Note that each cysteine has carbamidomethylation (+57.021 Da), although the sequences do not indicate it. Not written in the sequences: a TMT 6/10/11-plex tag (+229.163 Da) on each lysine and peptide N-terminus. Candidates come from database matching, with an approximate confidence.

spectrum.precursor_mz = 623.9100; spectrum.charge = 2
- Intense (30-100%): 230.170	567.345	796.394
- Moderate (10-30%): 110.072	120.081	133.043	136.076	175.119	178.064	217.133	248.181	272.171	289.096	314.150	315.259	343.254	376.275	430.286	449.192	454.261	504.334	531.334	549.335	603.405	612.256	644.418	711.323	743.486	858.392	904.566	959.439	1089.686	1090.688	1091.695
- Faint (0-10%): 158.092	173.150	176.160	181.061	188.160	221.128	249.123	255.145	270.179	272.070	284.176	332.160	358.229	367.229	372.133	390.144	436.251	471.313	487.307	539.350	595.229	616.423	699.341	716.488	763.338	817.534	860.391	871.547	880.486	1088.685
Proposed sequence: LSTLVQK
Conf.: 99%
Monoisotopic mass: 1245.8062 Da
Precursor error: -0.6 ppm
Backbone bonds with an ion: 6 of 6
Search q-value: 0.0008
Taxon: Mus musculus
Order taken from the database: none
Peak annotations:
  230.170 tag ion
  315.259 a1
  343.254 b1
  376.275 y1
  430.286 b2
  487.307 y2-NH3
  504.334 y2
  531.334 b3
  603.405 y3
  616.423 a4
  644.418 b4
  716.488 y4
  743.486 b5
  817.534 y5
  871.547 b6
  904.566 y6

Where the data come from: Sample source (organism): Mus musculus. The sample: material: CD4+ T cell blasts; extract: streptavidin affinity purification; mixed: p110δ-AviTag vs control pull-down, unstimulated vs TCR-stimulated. Digestion protease: trypsin. MS/MS on Q Exactive Plus, fragmentation by HCD.